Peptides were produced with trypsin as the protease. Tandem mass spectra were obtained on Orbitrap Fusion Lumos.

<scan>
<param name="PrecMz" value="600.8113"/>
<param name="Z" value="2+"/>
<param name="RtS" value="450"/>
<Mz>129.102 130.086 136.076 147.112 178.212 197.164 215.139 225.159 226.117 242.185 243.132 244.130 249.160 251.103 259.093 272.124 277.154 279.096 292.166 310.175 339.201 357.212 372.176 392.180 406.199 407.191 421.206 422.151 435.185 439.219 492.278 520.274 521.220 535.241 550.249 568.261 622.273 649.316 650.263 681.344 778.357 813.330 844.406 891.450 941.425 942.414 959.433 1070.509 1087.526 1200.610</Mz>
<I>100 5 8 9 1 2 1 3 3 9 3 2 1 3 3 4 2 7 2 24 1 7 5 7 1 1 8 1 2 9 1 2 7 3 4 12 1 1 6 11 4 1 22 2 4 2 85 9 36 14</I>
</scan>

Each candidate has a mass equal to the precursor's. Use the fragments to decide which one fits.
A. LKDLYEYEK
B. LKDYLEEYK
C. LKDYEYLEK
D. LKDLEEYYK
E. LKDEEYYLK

LKDYLEEYK (B). Matched ions (b and y): 8 for A, 12 for B, 9 for C, 8 for D and 8 for E.

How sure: 99%
What each peak is: y1 (147.11), y2 (310.18), y3 (439.22), y4 (568.26), y5 (681.34), y6 (844.41), y7 (959.43), y8 (1087.53), b2 (242.19), b3 (357.21), b4 (520.27), b7 (891.45), y1-H2O (129.10), y1-NH3 (130.09), y2-H2O (292.17), y3-H2O (421.21), y4-H2O (550.25), y7-H2O (941.43), y7-NH3 (942.41), y8-NH3 (1070.51), b2-NH3 (225.16), b3-H2O (339.20), a4 (492.28), precursor (1200.61), LE-CO internal (215.14), LE internal (243.13), KD internal (244.13), YL-CO internal (249.16), DY-CO internal (251.10), EE internal (259.09), YL internal (277.15), DY internal (279.10), LEE internal (372.18), DYL internal (392.18), YLE internal (406.20), KDY internal (407.19), EEY internal (422.15), DYLE internal (521.22), YLEE internal (535.24), Y immonium (136.08)